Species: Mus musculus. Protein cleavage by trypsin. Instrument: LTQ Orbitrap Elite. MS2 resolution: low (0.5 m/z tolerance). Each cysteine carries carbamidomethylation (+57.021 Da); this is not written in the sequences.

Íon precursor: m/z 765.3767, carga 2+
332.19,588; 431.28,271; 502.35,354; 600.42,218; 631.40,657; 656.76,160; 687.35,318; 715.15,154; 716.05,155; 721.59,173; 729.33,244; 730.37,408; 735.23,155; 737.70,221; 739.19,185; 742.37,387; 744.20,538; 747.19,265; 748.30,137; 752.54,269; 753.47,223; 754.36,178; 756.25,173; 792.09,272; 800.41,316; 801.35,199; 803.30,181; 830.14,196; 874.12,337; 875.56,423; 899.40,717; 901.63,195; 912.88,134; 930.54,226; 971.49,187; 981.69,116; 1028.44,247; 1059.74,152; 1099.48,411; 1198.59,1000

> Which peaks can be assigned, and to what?
332.19 y_3 +NAK, 431.28 y_4 +V, 502.35 y_5 +A, 631.40 y_6 +E, 730.37 y_7 +V, 930.54 y_9 +EA, 687.35 y_13++, 600.42 b_5, 729.33 b_6 +E, 800.41 b_7 +A, 899.40 b_8 +V, 1028.44 b_9 +E, 1099.48 b_10 +A, 1198.59 b_11 +V, 756.25 prec-H2O++, 801.35 b_7 isotope

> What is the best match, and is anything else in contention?
* (carb)-LQDAEEAVEAVNAK (0.90)

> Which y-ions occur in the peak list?
y3, y4, y5, y6, y7, y9 and y13.

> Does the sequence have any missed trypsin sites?
Zero missed sites.

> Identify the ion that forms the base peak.
The m/z 1198.59 peak is b_11, meaning the first 11 residues (LQDAEEAVEAV), charge 1+.

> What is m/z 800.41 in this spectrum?
That peak, m/z 800.41, is b_7: the first 7 residues (LQDAEEA), charge 1+.